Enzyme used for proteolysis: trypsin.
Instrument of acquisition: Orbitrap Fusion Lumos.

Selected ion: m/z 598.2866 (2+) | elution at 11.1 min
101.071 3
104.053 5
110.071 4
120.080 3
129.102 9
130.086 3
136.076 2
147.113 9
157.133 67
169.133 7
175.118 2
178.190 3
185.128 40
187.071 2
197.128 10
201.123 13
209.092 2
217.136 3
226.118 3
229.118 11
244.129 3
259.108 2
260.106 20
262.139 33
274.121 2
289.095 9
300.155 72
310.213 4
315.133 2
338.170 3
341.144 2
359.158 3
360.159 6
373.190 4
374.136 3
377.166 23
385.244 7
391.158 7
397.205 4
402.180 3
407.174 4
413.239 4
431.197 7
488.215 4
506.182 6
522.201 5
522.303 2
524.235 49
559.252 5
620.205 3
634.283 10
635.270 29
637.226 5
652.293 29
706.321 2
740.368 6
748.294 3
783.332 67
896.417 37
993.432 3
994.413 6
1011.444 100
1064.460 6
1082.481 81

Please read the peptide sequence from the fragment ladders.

Neutral precursor mass: 1194.559 Da, from m/z 598.2866 at charge 2+.

From a start of water plus a proton (19.018), the y ions read from the C-terminal end:
y1 147.113: +128.095 = K
y2 262.139: +115.026 = D
y3 377.166: +115.027 = D
y4 524.235: +147.069 = F
y5 652.293: +128.058 = Q
y6 783.332: +131.039 = M
y7 896.417: +113.085 = L/I
y8 1011.444: +115.027 = D
y9 1082.481: +71.037 = A
From: last y ion; to: whole peptide (MH+); difference: 113.08 = L/I

b ions read from the N-terminal end; the starting point is a proton (1.007):
b2 185.128: +184.121 = perhaps A + L/I (order unknown)
b3 300.155: +115.027 = D
b4 413.239: +113.084 = L/I

The matching peptide is IADLMQFDDK; 1194.559 Da is its calculated mass. The ladders do not distinguish L from I.

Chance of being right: 99%
Matched peaks: y8 1011.444, y9 1082.481, b3 300.155, a2 157.133, y6 783.332, y4 524.235, b2 185.128, y7 896.417, y2 262.139, y5-17 635.270, y5 652.293, y3 377.166, int MQ 260.106, int DL-28 201.123, int DL 229.118, y5-18 634.283, y1 147.113, y1-18 129.102, int QFD 391.158, a4 385.244, int ADLM 431.197, int DLM 360.159, y9-18 1064.460, y8-17 994.413, immonium M 104.053, int MQFD 522.201, int DLMQ 488.215, b4 413.239, int LMQ 373.190, int MQF 407.174, y3-18 359.158, y2-18 244.129, immonium F 120.080, immonium Q 101.071, y1-17 130.086, y8-18 993.432, int AD 187.071